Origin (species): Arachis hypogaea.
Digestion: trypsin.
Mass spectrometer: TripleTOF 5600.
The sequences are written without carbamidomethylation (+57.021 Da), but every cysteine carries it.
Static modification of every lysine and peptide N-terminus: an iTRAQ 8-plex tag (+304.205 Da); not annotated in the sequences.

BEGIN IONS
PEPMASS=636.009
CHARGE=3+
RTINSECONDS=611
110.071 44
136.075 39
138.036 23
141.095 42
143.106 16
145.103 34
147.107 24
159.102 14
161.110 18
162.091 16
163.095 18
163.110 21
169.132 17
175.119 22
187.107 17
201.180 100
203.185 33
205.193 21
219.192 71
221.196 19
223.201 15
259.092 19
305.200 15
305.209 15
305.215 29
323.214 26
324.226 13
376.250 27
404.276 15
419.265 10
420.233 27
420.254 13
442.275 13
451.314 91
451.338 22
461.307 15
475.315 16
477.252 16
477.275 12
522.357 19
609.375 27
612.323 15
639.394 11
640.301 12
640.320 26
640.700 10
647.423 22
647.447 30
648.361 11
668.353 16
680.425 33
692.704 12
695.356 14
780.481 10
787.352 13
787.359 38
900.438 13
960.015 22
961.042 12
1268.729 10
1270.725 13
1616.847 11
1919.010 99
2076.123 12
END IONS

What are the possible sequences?
DGYM(ox)ISSGQPVK, 99%

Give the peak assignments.
136.075 imm. Y, 305.209 cleaved tag, 324.226 y3++, 420.233 b1, 451.314 y1, 477.252 b2, 612.323 a3, 640.320 b3, 647.447 y3, 787.359 b4, 900.438 b5

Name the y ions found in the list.
y1 and y3.